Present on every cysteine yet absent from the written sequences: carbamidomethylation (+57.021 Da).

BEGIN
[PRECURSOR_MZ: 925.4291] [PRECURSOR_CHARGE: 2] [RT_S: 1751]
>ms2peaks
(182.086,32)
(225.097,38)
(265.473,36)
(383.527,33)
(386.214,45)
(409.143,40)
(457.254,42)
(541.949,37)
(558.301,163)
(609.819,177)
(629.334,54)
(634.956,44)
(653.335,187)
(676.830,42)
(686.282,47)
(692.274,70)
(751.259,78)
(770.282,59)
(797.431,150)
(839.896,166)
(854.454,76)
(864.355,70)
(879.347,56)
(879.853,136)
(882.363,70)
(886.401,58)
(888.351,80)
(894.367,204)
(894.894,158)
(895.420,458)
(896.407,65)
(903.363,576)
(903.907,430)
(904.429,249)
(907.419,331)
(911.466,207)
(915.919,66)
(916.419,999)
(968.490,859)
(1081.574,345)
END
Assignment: (+43.01)-QNSGDSHLGGGPAATAGGPR (confidence 99%)
Elemental formula: C73H116N28O29
Monoisotopic mass: 1848.8463 Da
Mass error: -1.4 ppm
Bond coverage: 12 of 19
Protein match: Sex comb on midleg-like protein 4 (SCML4, Q8N228)
Position in protein: 272-291
Neutral mass: 1848.844 Da
Order not shown by the fragments: N2-D5, P12-A13, G17-R20
Peak labels: 225.097 [internal SH] | 386.214 [y4+] | 457.254 [y5+] | 558.301 [y6+] | 609.819 [y14++] | 629.334 [y7+] | 653.335 [y15++] | 797.431 [y9+] | 839.896 [y19++] | 854.454 [y10+] | 864.355 [b8-H2O+] | 882.363 [b8+] | 911.466 [y11+] | 916.419 [p-H2O++] | 968.490 [y12+] | 1081.574 [y13+]

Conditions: Sampled organism(s): Homo sapiens. Proteolytic enzyme: trypsin. The fragments were produced by HCD.